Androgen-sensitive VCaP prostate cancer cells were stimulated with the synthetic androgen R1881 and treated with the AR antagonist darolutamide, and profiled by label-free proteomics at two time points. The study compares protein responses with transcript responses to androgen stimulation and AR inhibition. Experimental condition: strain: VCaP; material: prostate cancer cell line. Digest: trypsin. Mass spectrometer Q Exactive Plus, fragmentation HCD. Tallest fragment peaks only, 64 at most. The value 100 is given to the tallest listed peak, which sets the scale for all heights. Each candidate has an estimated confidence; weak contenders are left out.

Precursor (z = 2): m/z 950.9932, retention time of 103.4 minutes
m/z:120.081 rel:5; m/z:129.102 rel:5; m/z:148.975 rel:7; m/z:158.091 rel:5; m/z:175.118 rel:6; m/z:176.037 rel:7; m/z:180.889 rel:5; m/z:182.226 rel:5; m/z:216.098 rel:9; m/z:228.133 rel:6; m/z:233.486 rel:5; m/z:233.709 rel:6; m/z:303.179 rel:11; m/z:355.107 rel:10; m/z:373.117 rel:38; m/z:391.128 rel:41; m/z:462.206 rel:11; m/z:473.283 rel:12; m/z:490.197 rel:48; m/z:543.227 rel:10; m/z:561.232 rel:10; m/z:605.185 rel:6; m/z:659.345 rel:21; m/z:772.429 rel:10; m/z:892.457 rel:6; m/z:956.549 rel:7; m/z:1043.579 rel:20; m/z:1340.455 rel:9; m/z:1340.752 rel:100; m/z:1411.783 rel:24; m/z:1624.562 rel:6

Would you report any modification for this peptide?
Yes, it is modified: formylation on the N-terminus and oxidation on M1.

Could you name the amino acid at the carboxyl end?
Arginine, written R.

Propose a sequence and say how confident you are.
(+27.99)-M(+15.99)SQVAPSLSALIGEAVGAR [good]

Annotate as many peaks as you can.
1340.75 → y14
490.20 → b4
391.13 → b3
373.12 → b3-H2O
1411.78 → y15
659.35 → y7
1043.58 → y11
473.28 → y5
303.18 → y3
772.43 → y8
561.23 → b5
543.23 → b5-H2O
216.10 → int. SQ
176.04 → b1
956.55 → y10
228.13 → int. QV
175.12 → y1
158.09 → y1-NH3

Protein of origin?
Nucleolar protein 56 (NOP56, O00567), residues 289 to 307.